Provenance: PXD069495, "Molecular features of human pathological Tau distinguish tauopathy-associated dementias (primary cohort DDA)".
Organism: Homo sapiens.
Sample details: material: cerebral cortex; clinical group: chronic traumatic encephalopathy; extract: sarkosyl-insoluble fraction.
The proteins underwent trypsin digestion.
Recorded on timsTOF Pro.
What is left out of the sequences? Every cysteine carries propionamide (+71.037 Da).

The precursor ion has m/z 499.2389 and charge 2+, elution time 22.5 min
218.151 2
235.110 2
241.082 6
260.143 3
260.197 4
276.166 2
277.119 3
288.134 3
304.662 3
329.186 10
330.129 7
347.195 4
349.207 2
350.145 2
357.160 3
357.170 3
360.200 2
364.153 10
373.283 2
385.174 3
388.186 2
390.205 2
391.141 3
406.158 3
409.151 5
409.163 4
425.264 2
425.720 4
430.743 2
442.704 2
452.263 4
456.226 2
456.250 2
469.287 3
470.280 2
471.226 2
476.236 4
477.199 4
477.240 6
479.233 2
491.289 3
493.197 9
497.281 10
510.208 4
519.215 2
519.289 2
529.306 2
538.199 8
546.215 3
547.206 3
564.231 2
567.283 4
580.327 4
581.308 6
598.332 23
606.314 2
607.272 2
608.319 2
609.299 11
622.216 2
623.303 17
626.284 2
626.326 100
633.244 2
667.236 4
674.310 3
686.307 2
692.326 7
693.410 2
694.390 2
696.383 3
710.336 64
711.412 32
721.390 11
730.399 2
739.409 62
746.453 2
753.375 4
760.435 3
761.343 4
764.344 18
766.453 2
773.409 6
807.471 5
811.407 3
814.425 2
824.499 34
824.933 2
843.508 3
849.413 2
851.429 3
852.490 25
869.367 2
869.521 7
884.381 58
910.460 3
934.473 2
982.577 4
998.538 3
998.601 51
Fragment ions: 218.15 [y2 +AK]; 347.20 [y3 +E]; 476.24 [y4 +E]; 623.30 [y5 +F]; 710.34 [y6 +S]; 884.38 [y7 +C]; 288.13 [b2 +IC]; 329.19 [y3-18]; 692.33 [y6-18]; 357.16 [b3-18]; 260.14 [a2]; 330.13 [internal EEA]; 364.15 [internal SFE]; 477.20 [internal FEEA]; 493.20 [internal SFEE]; 538.20 [internal CSFE]
Sequence: ICSFEEAK
Certainty: near certain
PTMs: only the fixed ones
Share of listed intensity explained: 26%
Backbone bonds with an ion: 6 of 7
Neutral mass: 996.463 Da
Order not fixed by the main ion series: A7-K8